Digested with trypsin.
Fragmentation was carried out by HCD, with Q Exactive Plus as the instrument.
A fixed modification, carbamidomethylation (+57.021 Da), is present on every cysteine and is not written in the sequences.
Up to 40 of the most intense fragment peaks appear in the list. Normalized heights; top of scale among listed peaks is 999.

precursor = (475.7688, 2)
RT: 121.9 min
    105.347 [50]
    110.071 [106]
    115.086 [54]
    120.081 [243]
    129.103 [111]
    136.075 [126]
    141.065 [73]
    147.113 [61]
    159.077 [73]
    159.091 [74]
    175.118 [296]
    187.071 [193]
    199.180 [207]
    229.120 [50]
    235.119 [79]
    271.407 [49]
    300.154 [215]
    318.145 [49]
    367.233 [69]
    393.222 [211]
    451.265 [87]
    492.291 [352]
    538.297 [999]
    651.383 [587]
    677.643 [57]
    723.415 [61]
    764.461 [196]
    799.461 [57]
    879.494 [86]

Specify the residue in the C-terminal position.
The residue is arginine (R).

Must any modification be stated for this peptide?
No, none to report.

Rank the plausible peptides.
1. ADLLSYLR	99%

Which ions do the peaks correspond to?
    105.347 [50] unknown
    110.071 [106] unknown
    115.086 [54] unknown
    120.081 [243] unknown
    129.103 [111] unknown
    136.075 [126] Imm-Y
    141.065 [73] unknown
    147.113 [61] unknown
    159.077 [73] a(2)
    159.091 [74] unknown
    175.118 [296] y(1)
    187.071 [193] b(2)
    199.180 [207] unknown
    229.120 [50] internal DL
    235.119 [79] unknown
    271.407 [49] unknown
    300.154 [215] b(3)
    318.145 [49] unknown
    367.233 [69] unknown
    393.222 [211] unknown
    451.265 [87] y(3)
    492.291 [352] unknown
    538.297 [999] y(4)
    651.383 [587] y(5)
    677.643 [57] unknown
    723.415 [61] unknown
    764.461 [196] y(6)
    799.461 [57] unknown
    879.494 [86] y(7)

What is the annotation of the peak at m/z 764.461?
mz=764.461; ion=y(6); description=the last 6 residues (LLSYLR), charge 1+

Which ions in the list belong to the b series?
b2 and b3.